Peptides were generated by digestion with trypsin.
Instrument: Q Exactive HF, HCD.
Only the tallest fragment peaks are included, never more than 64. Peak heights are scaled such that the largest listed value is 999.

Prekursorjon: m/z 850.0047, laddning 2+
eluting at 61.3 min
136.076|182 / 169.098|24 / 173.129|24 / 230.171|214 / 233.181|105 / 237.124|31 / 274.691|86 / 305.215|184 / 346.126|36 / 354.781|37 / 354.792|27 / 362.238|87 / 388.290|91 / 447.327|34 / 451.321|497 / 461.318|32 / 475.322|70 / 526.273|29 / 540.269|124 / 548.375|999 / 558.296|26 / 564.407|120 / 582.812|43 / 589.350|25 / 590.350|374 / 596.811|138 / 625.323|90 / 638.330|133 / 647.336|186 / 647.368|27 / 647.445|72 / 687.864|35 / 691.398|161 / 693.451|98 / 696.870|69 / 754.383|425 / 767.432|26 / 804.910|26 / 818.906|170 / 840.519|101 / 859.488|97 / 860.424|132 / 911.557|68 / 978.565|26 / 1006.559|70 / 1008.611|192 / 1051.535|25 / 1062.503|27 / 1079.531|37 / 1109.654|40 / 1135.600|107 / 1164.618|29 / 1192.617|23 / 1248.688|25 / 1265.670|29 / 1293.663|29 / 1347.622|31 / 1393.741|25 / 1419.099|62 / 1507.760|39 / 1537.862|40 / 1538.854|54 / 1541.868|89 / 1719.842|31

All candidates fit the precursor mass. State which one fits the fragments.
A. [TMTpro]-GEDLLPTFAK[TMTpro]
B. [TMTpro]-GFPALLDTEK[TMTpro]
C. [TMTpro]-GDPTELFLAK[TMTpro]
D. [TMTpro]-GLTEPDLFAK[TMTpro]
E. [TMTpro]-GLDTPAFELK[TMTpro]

E ([TMTpro]-GLDTPAFELK[TMTpro]). How many b and y ions match? 3 for A, 3 for B, 3 for C, 4 for D and 15 for E.

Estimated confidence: very strong
Peaks accounted for:
- 305.215: tag ion
- 362.238: b1
- 447.327: a2
- 451.321: y1
- 475.322: b2
- 558.296: int. PAFEL
- 564.407: y2
- 590.350: b3
- 691.398: b4
- 693.451: y3
- 840.519: y4
- 859.488: b6
- 911.557: y5
- 978.565: a7
- 1006.559: b7
- 1008.611: y6
- 1109.654: y7
- 1135.600: b8
- 1248.688: b9